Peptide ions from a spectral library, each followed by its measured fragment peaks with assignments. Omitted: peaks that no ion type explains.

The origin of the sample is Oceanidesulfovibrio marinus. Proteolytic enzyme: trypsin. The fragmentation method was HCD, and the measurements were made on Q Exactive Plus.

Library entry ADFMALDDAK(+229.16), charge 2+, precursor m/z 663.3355
120.0809 Th, 100.0 (immonium F);
157.1335 Th, 5.5 (int AL-CO);
185.1280 Th, 5.5 (int AL);
187.0712 Th, 8.2 (b2);
203.0848 Th, 11.4 (int MA);
230.1699 Th, 53.9 (intact tag);
251.1211 Th, 17.3 (int FM-CO);
263.1026 Th, 6.8 (int DF);
279.1157 Th, 20.4 (int FM);
306.1436 Th, 5.1 (a3);
334.1391 Th, 70.3 (b3);
350.1526 Th, 14.0 (int FMA);
376.2751 Th, 45.2 (y1);
394.1437 Th, 8.9 (int DFM);
447.3123 Th, 76.2 (y2);
465.1799 Th, 17.2 (b4);
508.2220 Th, 4.4 (a5);
536.2173 Th, 15.2 (b5);
562.3393 Th, 45.3 (y3);
659.3584 Th, 4.4 (y4-H2O);
677.3663 Th, 83.5 (y4);
790.4504 Th, 61.1 (y5);
861.4871 Th, 48.5 (y6);
992.5312 Th, 8.3 (y7)
P(correct): 0.99

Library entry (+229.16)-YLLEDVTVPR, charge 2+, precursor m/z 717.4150
102.0553 Th, 11.1 (immonium E);
136.0757 Th, 29.2 (immonium Y);
158.0924 Th, 7.8 (y1-NH3);
175.1189 Th, 34.1 (y1);
230.1700 Th, 100.0 (intact tag);
255.1447 Th, 18.3 (y2-NH3);
272.1711 Th, 16.0 (y2);
365.2383 Th, 6.5 (a1);
393.2326 Th, 18.3 (b1);
506.3168 Th, 10.3 (b2);
571.3557 Th, 37.0 (y5);
619.4028 Th, 7.2 (b3);
863.4713 Th, 29.0 (b5);
1041.5967 Th, 6.8 (y9)
P(correct): 0.99

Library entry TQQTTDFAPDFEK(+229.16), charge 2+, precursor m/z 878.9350
101.0712 Th, 11.8 (immonium Q);
120.0810 Th, 3.7 (immonium F);
202.1188 Th, 3.5 (a2);
212.1027 Th, 10.9 (b2-H2O);
213.0868 Th, 6.8 (b2-NH3);
230.1131 Th, 51.5 (b2);
230.1698 Th, 20.0 (intact tag);
257.1237 Th, 4.9 (int QQ);
340.1613 Th, 4.7 (b3-H2O);
341.1444 Th, 6.8 (b3-NH3);
358.1711 Th, 16.8 (b3);
376.2749 Th, 28.9 (y1);
441.2093 Th, 3.8 (b4-H2O);
446.1858 Th, 4.2 (int QTTD);
459.2186 Th, 5.2 (b4);
505.3172 Th, 10.0 (y2);
542.2565 Th, 2.8 (b5-H2O);
652.3856 Th, 28.2 (y3);
755.3768 Th, 2.8 (y11-H2O++);
767.4142 Th, 4.7 (y4);
864.4654 Th, 100.0 (y5);
935.5026 Th, 30.6 (y6);
1082.5692 Th, 14.6 (y7);
1197.5984 Th, 11.5 (y8);
1298.6454 Th, 10.4 (y9);
1399.6937 Th, 7.8 (y10)
P(correct): 0.99